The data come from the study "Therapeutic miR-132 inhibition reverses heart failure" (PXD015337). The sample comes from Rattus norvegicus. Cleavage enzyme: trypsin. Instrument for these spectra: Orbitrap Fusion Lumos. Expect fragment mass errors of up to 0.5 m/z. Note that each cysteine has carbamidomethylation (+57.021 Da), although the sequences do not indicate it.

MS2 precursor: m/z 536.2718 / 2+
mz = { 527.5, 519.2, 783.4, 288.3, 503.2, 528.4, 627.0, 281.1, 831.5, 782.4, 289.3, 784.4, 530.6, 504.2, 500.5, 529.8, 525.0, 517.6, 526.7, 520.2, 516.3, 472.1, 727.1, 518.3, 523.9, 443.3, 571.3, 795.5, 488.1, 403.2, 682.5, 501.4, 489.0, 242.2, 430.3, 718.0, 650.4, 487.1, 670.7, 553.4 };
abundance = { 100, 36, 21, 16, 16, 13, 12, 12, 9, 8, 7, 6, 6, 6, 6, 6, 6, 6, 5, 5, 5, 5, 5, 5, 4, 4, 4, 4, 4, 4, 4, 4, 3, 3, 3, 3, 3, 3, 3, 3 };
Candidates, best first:
- ELEEAPDIR - moderate
Precursor neutral mass: 1070.529 Da
What each peak is: 288.3 is y2, 403.2 is y3, 500.5 is y4, 527.5 is parent-H2O 2+, 553.4 is y5-H2O, 571.3 is y5, 682.5 is y6-H2O